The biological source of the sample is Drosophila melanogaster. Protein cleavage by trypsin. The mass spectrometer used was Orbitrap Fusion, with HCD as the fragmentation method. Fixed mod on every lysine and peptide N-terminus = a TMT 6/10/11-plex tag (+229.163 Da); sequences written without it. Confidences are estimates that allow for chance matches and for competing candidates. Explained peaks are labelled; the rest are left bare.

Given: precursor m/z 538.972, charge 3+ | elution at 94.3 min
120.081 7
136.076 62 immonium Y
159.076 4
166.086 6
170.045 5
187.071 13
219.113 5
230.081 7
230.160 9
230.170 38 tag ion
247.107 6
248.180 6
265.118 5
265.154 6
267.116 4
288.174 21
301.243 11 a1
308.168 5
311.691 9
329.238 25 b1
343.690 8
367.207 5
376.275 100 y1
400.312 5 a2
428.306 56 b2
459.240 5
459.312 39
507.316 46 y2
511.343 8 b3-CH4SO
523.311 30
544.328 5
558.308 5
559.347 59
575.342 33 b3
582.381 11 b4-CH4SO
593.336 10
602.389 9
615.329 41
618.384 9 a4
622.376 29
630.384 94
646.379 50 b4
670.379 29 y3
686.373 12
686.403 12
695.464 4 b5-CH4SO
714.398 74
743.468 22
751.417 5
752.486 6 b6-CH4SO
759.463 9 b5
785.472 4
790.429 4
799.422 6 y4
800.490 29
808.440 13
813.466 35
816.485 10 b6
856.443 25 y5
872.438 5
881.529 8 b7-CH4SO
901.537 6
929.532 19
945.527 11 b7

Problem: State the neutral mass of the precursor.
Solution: It is 1613.894 Da, since (m/z − 1.00728) × 3 gives that value.

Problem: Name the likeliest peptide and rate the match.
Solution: VVM(+15.99)ALGEYMK
Reliability: high, 85%
Could also be: VVMALGEYM(+15.99)K [very low, 10%]
The peaks do not settle the modification site.

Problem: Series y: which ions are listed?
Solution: y1, y2, y3, y4 and y5.